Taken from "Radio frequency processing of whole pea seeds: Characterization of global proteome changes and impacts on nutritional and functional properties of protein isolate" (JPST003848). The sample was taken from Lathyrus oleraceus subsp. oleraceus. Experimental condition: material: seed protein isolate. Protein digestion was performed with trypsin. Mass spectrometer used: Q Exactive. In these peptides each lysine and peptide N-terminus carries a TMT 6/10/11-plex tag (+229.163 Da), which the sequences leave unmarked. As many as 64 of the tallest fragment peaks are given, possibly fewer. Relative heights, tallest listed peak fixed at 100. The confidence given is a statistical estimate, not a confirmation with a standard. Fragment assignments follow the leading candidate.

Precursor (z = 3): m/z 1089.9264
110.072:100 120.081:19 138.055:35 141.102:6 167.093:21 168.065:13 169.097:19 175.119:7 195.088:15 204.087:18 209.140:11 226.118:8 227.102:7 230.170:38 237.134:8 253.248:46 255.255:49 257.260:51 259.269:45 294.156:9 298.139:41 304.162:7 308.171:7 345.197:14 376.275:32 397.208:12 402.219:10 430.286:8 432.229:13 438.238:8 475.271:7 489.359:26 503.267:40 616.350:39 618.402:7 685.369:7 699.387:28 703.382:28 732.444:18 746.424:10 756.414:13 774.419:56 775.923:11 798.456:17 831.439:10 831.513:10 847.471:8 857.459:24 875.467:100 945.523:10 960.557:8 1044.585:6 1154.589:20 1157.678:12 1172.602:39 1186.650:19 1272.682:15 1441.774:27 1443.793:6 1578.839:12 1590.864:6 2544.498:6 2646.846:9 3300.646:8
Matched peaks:
110.072,H immonium
120.081,F immonium
141.102,PA-CO internal
167.093,GH-CO internal
169.097,PA internal
195.088,GH internal
209.140,HV-CO internal
227.102,PQ(deam) internal
230.170,tag ion
237.134,HV internal
294.156,GHV internal
298.139,PAE internal
308.171,LGH internal
345.197,b1
376.275,y1
397.208,PAEV internal
432.229,b2
475.271,a3
489.359,y2
503.267,b3
616.350,b4
618.402,y3
685.369,b5-H2O
703.382,b5
732.444,y4
746.424,a6
756.414,b6-H2O
774.419,b6
831.513,y5
847.471,a7
857.459,b7-H2O
875.467,b7
960.557,y6
1172.602,b10
1186.650,y8
1441.774,b13
1443.793,y11
1578.839,b14
1590.864,y12
Peptide candidates: {"DSAISATPAEVLGHVFGLSPQ(deam)EVNELK": 0.95}
Modifications: deamidation on Q21
Molecular formula: C140[13C]8H237N33[15N]2O47
Calculated monoisotopic mass: 3266.7440 Da
Mass error: +4.1 ppm
Share of listed intensity explained: 66%
Bonds covered: 19 of 26
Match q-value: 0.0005
Source protein: Cupin type-1 domain-containing protein (KIW84_032049, A0A9D4XTC5)
Location: 517-543
Species: Pisum sativum
Order not fixed by the main ion series: P8-E10, V11-G13, G17-S19, P20-Q21